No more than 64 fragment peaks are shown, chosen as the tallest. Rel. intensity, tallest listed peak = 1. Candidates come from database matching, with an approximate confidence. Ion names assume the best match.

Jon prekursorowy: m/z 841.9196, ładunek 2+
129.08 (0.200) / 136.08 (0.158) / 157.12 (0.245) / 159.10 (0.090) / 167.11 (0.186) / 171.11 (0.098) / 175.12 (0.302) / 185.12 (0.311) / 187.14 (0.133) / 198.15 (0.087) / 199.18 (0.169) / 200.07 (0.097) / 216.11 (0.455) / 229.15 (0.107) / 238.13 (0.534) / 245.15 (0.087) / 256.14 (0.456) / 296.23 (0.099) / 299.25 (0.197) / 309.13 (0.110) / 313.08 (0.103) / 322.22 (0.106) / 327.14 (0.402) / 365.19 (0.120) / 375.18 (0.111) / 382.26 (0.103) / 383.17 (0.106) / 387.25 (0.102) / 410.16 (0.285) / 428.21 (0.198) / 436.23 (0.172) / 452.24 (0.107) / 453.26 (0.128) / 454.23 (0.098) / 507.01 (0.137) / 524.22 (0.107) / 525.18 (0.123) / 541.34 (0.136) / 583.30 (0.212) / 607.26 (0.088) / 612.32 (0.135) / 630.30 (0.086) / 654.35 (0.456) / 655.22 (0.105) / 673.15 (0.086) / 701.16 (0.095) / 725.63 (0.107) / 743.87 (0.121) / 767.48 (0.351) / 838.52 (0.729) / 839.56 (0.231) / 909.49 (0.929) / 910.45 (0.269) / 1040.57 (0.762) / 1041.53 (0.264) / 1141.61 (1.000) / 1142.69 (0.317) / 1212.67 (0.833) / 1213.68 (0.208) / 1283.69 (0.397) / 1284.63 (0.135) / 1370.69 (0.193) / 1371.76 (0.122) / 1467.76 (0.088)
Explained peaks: 175.12 y1, 322.22 y2, 583.30 y4, 654.35 y5, 767.48 y6, 838.52 y7, 909.49 y8, 1040.57 y9, 1141.61 y10, 1212.67 y11, 1283.69 y12, 1370.69 y13, 1467.76 y14, 216.11 b2, 313.08 b3, 157.12 y1-H2O, 452.24 y3-NH3, 198.15 b2-H2O, 199.18 b2-NH3, 296.23 b3-NH3, 382.26 b4-H2O, 383.17 b4-NH3, 453.26 b5-H2O, 524.22 b6-H2O, 525.18 b6-NH3, 655.22 y5 M+1, 839.56 y7 M+1, 910.45 y8 M+1, 1041.53 y9 M+1, 1142.69 y10 M+1, 1213.68 y11 M+1, 1284.63 y12 M+1, 1371.76 y13 M+1
Proposed peptide: TNPSAATMAALANFFR
Confidence: 99%
Next best: none
Modifications: none | Calculated mass: 1681.8246 Da | Bond coverage: 13 of 15 | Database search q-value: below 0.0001 | Neutral mass: 1681.825 Da | Order not fixed by the main ion series: T1-N2, N13-F14

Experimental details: Sampled organism(s): Mycolicibacterium smegmatis. The sample was digested using trypsin. The data come from Orbitrap Fusion. Fragment tolerance: 0.5 m/z.